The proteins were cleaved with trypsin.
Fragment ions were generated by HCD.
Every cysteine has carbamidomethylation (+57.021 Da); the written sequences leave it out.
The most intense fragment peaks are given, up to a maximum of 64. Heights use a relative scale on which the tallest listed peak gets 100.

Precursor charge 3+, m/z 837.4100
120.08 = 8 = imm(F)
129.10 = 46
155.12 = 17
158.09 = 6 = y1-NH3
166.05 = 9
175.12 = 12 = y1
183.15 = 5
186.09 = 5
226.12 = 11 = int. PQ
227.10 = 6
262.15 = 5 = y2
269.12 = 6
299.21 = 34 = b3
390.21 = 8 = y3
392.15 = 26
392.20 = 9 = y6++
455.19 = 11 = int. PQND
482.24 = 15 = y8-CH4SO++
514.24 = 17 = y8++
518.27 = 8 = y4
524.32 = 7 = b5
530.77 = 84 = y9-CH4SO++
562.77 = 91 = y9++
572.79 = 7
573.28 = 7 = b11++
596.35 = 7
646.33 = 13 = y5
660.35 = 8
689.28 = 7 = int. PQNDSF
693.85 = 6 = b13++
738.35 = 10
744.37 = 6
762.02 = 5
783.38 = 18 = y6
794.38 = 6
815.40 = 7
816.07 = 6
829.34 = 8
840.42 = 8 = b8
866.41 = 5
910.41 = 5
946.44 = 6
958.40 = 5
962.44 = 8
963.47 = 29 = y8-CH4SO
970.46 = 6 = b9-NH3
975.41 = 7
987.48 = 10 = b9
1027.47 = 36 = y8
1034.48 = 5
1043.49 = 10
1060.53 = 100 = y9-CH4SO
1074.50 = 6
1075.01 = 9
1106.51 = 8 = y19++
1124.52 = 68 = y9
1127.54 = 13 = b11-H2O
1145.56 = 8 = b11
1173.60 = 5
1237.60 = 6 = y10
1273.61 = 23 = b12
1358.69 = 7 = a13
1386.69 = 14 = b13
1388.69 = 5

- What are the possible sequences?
  #1 KVAPQNDSFGTQLPPM(ox)HQQQSR (confidence 99%)